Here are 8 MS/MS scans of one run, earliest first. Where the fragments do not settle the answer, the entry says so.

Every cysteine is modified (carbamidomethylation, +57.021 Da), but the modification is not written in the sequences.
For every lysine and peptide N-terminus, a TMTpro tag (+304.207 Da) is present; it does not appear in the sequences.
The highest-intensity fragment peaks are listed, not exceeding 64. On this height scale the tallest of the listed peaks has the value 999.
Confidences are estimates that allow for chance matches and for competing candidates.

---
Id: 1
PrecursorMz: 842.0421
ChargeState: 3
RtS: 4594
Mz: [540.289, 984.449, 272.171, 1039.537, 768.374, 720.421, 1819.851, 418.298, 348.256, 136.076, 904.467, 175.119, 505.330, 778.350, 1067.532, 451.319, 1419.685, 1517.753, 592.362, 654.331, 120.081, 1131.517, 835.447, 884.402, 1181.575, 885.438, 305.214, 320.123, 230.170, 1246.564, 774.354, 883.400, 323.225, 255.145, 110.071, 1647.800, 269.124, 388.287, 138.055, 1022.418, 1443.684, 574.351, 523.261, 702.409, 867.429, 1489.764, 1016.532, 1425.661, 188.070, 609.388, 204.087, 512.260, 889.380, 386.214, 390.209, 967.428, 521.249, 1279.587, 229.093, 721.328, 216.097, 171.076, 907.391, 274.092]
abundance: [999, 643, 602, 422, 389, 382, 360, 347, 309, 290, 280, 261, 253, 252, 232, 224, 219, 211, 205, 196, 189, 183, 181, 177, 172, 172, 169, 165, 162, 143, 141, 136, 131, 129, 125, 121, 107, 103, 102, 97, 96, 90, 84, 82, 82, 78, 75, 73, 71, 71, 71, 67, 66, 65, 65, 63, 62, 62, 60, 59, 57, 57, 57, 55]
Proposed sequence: LSSQDS(ph)YNNFTN(deam)NNPGNPR
Confidence in the match: probable, 85%
Other possibilities: nothing close
Ions assigned: 175.119 -> y1 | 272.171 -> y2 | 386.214 -> y3 | 540.289 -> y5 | 654.331 -> y6 | 768.374 -> y7 | 883.400 -> y8 | 984.449 -> y9 | 1131.517 -> y10 | 418.298 -> b1 | 505.330 -> b2 | 592.362 -> b3 | 720.421 -> b4 | 835.447 -> b5 | 255.145 -> y2-NH3 | 523.261 -> y5-NH3 | 967.428 -> y9-NH3 | 574.351 -> b3-H2O | 702.409 -> b4-H2O | 904.467 -> b6-H3PO4 | 1067.532 -> b7-H3PO4 | 1181.575 -> b8-H3PO4 | 216.097 -> int. SQ | 229.093 -> int. NN | 269.124 -> int. NPG | 120.081 -> imm F | 136.076 -> imm Y | 305.214 -> cleaved tag

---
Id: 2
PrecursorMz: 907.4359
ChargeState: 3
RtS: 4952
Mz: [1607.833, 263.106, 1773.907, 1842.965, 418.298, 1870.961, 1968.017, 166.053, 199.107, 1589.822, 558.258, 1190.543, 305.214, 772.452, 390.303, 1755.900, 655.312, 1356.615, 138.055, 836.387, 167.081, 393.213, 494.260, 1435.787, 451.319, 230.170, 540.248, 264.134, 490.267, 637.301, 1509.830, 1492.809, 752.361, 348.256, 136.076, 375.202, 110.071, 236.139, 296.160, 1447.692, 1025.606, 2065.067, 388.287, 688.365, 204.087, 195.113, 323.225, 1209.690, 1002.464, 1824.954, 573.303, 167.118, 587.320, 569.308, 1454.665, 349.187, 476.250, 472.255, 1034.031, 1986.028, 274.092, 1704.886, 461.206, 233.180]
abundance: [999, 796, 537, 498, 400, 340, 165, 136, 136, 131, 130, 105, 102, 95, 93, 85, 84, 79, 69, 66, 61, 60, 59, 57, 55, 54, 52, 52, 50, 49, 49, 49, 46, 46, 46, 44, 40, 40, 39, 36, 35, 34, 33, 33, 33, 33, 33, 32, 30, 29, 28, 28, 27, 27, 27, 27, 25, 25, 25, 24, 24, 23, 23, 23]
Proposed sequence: IPQEPRPSPEGDPS(ph)PPPPPTPM(ox)
Confidence in the match: secure, 98%
Other possibilities: nothing close
Ions assigned: 166.053 -> y1 | 263.106 -> y2 | 461.206 -> y4 | 558.258 -> y5 | 655.312 -> y6 | 752.361 -> y7 | 418.298 -> b1 | 772.452 -> b4 | 1025.606 -> b6 | 1209.690 -> b8 | 1435.787 -> b10 | 1492.809 -> b11 | 1607.833 -> b12 | 1704.886 -> b13 | 199.107 -> y2-CH4SO | 494.260 -> y5-CH4SO | 540.248 -> y5-H2O | 637.301 -> y6-H2O | 688.365 -> y7-CH4SO | 1589.822 -> b12-H2O | 1773.907 -> b14-H3PO4 | 1870.961 -> b15-H3PO4 | 1968.017 -> b16-H3PO4 | 2065.067 -> b17-H3PO4 | 390.303 -> a1 | 167.118 -> int. PP-CO | 195.113 -> int. PP | 296.160 -> int. PPT | 393.213 -> int. PPPT | 490.267 -> int. PPPPT | 587.320 -> int. PPPPPT | 305.214 -> cleaved tag

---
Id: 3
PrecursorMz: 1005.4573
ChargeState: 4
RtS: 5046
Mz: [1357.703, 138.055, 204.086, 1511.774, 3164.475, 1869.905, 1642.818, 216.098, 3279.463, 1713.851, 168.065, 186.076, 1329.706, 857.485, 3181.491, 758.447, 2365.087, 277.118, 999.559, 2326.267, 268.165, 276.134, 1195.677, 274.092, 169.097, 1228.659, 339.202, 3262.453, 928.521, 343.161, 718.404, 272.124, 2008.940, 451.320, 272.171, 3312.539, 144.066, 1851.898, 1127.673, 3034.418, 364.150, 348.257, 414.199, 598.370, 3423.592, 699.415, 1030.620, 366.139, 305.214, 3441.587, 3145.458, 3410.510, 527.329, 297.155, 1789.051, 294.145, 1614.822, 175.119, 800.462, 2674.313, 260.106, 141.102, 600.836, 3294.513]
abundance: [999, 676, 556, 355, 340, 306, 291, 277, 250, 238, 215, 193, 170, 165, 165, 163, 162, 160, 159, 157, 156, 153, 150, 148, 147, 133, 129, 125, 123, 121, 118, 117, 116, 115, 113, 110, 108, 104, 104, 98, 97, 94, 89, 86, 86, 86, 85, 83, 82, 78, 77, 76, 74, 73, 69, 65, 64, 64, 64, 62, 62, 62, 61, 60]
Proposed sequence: RPAEPGTSQEPGMASS(ph)PSGRPQLSNCSEMQVSQF
Confidence in the match: uncertain, 60%
Other possibilities: RPAEPGTSQEPGMAS(ph)SPSGRPQLSNCSEMQVSQF (outside chance, 15%); RPAEPGTSQEPGMASSPS(ph)GRPQLSNCSEMQVSQF (outside chance, 5%)
Ions assigned (best match): 294.145 -> y2 | 758.447 -> b4 | 1228.659 -> b9 | 1357.703 -> b10 | 1511.774 -> b12 | 1642.818 -> b13 | 1713.851 -> b14 | 2365.087 -> b20 | 276.134 -> y2-H2O | 277.118 -> y2-NH3 | 364.150 -> y3-NH3 | 1869.905 -> b16-H3PO4 | 3262.453 -> b28-H2O | 3441.587 -> b30-H3PO4 | 1329.706 -> a10 | 1614.822 -> a13 | 260.106 -> int. GMA | 339.202 -> int. PQL | 343.161 -> int. PGTS | 305.214 -> cleaved tag

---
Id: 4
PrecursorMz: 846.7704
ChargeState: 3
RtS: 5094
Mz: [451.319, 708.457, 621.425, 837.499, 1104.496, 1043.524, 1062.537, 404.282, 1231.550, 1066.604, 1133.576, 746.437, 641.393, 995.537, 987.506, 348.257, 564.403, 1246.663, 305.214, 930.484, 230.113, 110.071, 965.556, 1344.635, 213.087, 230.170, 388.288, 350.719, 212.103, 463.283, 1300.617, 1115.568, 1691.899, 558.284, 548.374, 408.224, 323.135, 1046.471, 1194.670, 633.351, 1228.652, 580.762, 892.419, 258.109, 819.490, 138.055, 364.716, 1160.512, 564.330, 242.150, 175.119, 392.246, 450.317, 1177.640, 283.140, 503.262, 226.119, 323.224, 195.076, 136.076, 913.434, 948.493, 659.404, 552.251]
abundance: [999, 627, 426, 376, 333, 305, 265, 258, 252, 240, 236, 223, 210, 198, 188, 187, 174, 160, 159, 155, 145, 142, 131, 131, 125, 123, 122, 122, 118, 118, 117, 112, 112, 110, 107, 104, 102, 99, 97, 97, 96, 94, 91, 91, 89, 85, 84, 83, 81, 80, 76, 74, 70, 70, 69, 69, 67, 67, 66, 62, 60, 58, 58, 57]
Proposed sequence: SATS(ph)LSN(deam)GGAIQTQESGIK
Confidence in the match: probable, 90%
Other possibilities: nothing close
Ions assigned: 451.319 -> y1 | 564.403 -> y2 | 621.425 -> y3 | 708.457 -> y4 | 837.499 -> y5 | 965.556 -> y6 | 1066.604 -> y7 | 1194.670 -> y8 | 392.246 -> b1 | 463.283 -> b2 | 564.330 -> b3 | 1046.471 -> b7 | 1160.512 -> b9 | 1231.550 -> b10 | 1344.635 -> b11 | 819.490 -> y5-H2O | 1177.640 -> y8-NH3 | 633.351 -> b4-H3PO4 | 746.437 -> b5-H3PO4 | 913.434 -> b6-H2O | 948.493 -> b7-H3PO4 | 1062.537 -> b9-H3PO4 | 1133.576 -> b10-H3PO4 | 1246.663 -> b11-H3PO4 | 212.103 -> int. QT-H2O | 230.113 -> int. QT | 242.150 -> int. IQ | 258.109 -> int. QE | 305.214 -> cleaved tag

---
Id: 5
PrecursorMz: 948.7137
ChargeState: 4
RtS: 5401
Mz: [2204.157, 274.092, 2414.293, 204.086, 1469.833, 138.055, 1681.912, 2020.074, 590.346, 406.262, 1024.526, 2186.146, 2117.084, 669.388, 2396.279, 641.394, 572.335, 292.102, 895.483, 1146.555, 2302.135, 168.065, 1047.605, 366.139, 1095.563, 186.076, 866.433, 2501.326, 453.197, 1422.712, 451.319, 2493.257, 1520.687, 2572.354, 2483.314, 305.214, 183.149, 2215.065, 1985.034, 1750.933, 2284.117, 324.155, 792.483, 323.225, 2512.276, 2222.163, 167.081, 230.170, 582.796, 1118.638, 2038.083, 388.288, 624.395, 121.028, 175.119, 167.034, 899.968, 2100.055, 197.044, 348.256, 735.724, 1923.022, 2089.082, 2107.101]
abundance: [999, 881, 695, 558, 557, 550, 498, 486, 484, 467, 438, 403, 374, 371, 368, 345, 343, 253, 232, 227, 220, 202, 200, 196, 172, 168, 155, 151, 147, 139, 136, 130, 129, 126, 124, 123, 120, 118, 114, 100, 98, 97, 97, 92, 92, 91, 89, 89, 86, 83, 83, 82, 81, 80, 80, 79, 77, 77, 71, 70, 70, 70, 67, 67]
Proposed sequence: TPS(ph)PPEEAS(ph)PLPSPTASPNHTLAPASPAPVRPR isolated at M+1
Confidence in the match: uncertain, 50%
Other possibilities: TPS(ph)PPEEASPLPS(ph)PTASPNHTLAPASPAPVRPR isolated at M+1 (outside chance, 15%); TPSPPEEASPLPS(ph)PT(ph)ASPN(deam)HTLAPASPAPVRPR (outside chance, 15%); TPS(ph)PPEEASPLPSPTAS(ph)PNHTLAPASPAPVRPR isolated at M+1 (outside chance, 5%)
Ions assigned (best match): 175.119 -> y1 | 624.395 -> y5 | 792.483 -> y7 | 1047.605 -> y10 | 1118.638 -> y11 | 1469.833 -> y14 | 406.262 -> b1 | 1750.933 -> y17-NH3 | 1923.022 -> y19-NH3 | 2020.074 -> y20-NH3 | 2107.101 -> y21-NH3 | 2204.157 -> y22-NH3 | 2414.293 -> y24-NH3 | 572.335 -> b3-H3PO4 | 669.388 -> b4-H3PO4 | 895.483 -> b6-H3PO4 | 1024.526 -> b7-H3PO4 | 1095.563 -> b8-H3PO4 | 324.155 -> int. PPE | 453.197 -> int. PPEE | 305.214 -> cleaved tag

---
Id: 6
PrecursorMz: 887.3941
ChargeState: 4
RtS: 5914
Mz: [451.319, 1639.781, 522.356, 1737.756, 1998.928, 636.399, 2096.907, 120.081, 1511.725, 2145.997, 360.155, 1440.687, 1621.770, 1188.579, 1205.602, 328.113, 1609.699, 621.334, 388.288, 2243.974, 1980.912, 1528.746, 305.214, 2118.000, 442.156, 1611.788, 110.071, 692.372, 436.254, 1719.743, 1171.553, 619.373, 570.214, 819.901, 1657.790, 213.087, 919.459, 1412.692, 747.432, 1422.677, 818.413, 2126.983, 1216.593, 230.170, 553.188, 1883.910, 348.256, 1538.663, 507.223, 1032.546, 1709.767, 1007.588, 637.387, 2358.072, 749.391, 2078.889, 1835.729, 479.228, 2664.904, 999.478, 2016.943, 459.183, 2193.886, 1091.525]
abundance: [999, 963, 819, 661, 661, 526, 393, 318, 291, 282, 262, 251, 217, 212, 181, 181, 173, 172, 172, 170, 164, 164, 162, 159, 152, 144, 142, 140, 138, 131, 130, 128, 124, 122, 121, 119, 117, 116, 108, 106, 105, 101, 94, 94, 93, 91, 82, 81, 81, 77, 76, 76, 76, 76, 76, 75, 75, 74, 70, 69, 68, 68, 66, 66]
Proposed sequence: MGQAGS(ph)TIS(ph)N(deam)SHAQPFDFPDDNQNAK
Confidence in the match: probable, 90%
Other possibilities: nothing close
Ions assigned: 451.319 -> y1 | 522.356 -> y2 | 636.399 -> y3 | 1205.602 -> y8 | 436.254 -> b1 | 621.334 -> b3 | 692.372 -> b4 | 749.391 -> b5 | 1835.729 -> b14 | 619.373 -> y3-NH3 | 747.432 -> y4-NH3 | 1091.525 -> y7-NH3 | 1188.579 -> y8-NH3 | 2118.000 -> y16-NH3 | 818.413 -> b6-H3PO4 | 919.459 -> b7-H3PO4 | 1032.546 -> b8-H3PO4 | 1538.663 -> b12-H3PO4 | 1609.699 -> b13-H3PO4 | 1737.756 -> b14-H3PO4 | 2096.907 -> b17-H3PO4 | 2243.974 -> b18-H3PO4 | 213.087 -> int. PD | 328.113 -> int. PDD | 360.155 -> int. PFD | 442.156 -> int. PDDN | 507.223 -> int. PFDF | 570.214 -> int. PDDNQ | 110.071 -> imm H | 120.081 -> imm F | 305.214 -> cleaved tag

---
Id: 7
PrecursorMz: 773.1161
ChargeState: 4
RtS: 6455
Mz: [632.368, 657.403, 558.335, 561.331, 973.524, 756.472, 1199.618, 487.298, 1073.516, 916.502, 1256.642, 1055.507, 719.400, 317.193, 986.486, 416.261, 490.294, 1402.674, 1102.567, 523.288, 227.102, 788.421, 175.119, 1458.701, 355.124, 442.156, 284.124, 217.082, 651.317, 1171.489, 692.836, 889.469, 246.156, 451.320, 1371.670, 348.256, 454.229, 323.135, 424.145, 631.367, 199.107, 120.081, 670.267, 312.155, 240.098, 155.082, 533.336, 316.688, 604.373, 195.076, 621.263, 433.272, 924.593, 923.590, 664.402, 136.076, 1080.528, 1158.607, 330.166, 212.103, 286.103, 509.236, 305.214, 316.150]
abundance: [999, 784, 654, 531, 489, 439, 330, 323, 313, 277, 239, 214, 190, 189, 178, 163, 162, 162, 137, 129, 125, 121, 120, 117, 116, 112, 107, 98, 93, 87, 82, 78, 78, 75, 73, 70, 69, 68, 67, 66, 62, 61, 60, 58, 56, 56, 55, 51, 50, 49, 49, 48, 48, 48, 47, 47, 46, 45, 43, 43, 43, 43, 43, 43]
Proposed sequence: GAGAASS(ph)TDSLDTLSN(deam)GPEGCVVAAVAAR
Confidence in the match: probable, 90%
Other possibilities: nothing close
Ions assigned: 175.119 -> y1 | 246.156 -> y2 | 317.193 -> y3 | 416.261 -> y4 | 487.298 -> y5 | 558.335 -> y6 | 657.403 -> y7 | 756.472 -> y8 | 916.502 -> y9 | 973.524 -> y10 | 1102.567 -> y11 | 1199.618 -> y12 | 1256.642 -> y13 | 1371.670 -> y14 | 1458.701 -> y15 | 433.272 -> b2 | 490.294 -> b3 | 561.331 -> b4 | 632.368 -> b5 | 719.400 -> b6 | 788.421 -> b7-H3PO4 | 889.469 -> b8-H3PO4 | 1171.489 -> b10-H2O | 533.336 -> a4 | 604.373 -> a5 | 155.082 -> int. GP | 199.107 -> int. PE-CO | 217.082 -> int. TD | 227.102 -> int. PE | 284.124 -> int. GPE | 312.155 -> int. LDT-H2O | 316.150 -> int. DSL | 330.166 -> int. LDT | 305.214 -> cleaved tag

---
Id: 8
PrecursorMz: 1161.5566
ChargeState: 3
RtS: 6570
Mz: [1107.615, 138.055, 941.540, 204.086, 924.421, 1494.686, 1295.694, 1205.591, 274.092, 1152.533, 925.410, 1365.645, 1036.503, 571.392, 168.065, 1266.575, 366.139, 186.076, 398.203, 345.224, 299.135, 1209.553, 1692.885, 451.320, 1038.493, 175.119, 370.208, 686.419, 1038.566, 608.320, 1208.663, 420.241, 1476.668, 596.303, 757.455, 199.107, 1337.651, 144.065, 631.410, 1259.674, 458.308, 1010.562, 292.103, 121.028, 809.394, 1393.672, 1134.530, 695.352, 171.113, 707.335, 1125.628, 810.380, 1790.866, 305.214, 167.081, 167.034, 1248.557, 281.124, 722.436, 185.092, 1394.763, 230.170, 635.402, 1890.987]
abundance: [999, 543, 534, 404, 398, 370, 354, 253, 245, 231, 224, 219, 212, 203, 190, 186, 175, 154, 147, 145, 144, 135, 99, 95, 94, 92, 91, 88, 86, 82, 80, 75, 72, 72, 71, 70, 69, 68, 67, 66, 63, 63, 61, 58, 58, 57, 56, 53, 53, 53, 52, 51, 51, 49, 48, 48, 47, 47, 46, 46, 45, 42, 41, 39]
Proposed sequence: DTSSNDIN(deam)GGVEPTPSNVSTPS(ph)PSADLLGLR
Confidence in the match: uncertain, 60%
Other possibilities: DTSSN(deam)DINGGVEPTPSNVSTPS(ph)PSADLLGLR (outside chance, 30%)
Ions assigned (best match): 175.119 -> y1 | 345.224 -> y3 | 458.308 -> y4 | 571.392 -> y5 | 686.419 -> y6 | 757.455 -> y7 | 941.540 -> y9 | 1205.591 -> y11 | 1393.672 -> y13 | 1790.866 -> y17 | 420.241 -> b1 | 608.320 -> b3 | 695.352 -> b4 | 809.394 -> b5 | 924.421 -> b6 | 1152.533 -> b8 | 1209.553 -> b9 | 1266.575 -> b10 | 1365.645 -> b11 | 1494.686 -> b12 | 1010.562 -> y10-H3PO4 | 1107.615 -> y11-H3PO4 | 1208.663 -> y12-H3PO4 | 1295.694 -> y13-H3PO4 | 1394.763 -> y14-H3PO4 | 1692.885 -> y17-H3PO4 | 1890.987 -> y19-H3PO4 | 1134.530 -> b8-H2O | 1248.557 -> b10-H2O | 1476.668 -> b12-H2O | 1337.651 -> a11 | 167.081 -> int. PS-H2O | 171.113 -> int. LG | 185.092 -> int. PS | 199.107 -> int. PT | 281.124 -> int. PSN-H2O | 299.135 -> int. PSN | 398.203 -> int. PSNV | 596.303 -> int. PTPSNV | 305.214 -> cleaved tag

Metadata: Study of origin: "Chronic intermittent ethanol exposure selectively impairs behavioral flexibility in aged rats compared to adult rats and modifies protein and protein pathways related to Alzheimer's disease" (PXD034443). The biological source of the sample is Rattus norvegicus. The sample: material: hippocampus; time: aged (70 weeks old at start); extract: phosphopeptide enrichment; tmt mix: ethanol gavage and water gavage rats; fraction: 5. Digested with trypsin. Mass spectrometer used: Q Exactive HF.